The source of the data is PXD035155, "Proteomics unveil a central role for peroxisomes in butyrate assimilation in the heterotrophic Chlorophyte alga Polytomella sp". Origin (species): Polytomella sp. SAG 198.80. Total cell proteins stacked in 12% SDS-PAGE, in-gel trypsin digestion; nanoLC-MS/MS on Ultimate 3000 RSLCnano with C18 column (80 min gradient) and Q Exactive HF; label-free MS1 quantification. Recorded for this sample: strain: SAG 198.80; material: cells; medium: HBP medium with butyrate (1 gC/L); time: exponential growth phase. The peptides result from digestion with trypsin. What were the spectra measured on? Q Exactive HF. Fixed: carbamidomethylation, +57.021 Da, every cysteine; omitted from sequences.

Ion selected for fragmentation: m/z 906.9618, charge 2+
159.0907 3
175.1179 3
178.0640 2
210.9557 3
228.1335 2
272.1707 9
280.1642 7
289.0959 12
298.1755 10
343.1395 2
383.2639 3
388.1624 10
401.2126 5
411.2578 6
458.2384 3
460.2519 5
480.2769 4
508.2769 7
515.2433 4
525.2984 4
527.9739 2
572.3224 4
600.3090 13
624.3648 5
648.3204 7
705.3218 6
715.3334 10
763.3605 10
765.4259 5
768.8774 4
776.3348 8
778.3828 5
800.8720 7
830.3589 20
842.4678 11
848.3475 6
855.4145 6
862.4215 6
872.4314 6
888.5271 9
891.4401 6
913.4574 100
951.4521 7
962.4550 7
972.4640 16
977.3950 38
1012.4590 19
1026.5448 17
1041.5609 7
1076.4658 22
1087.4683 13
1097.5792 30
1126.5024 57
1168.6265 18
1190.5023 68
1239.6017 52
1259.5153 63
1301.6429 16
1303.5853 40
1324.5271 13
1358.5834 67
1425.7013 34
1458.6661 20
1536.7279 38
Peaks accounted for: 175.1179 is y(1), 272.1707 is y(2), 280.1642 is PSL-H2O internal, 298.1755 is PSL internal, 401.2126 is y(3), 411.2578 is PSLL internal, 525.2984 is PSLLN internal, 600.3090 is y(5), 624.3648 is PSLLNV internal, 715.3334 is y(6), 830.3589 is y(7), 977.3950 is y(8), 1012.4590 is y(9)-CH4SO, 1076.4658 is y(9), 1126.5024 is y(10)-CH4SO, 1190.5023 is y(10), 1303.5853 is y(11)
Candidate peptides:
* LVPSLLNVM[Oxidation]DDAQEPR, 0.99
Modified residues: oxidation on M9
Calculated monoisotopic mass: 1811.9087 Da
Precursor error: +0.2 ppm
Intensity explained: 33%
Bond coverage: 10 of 15
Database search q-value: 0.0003
Observed mass: 1811.909 Da
Residues whose order the peaks leave open: L1-L5, A12-Q13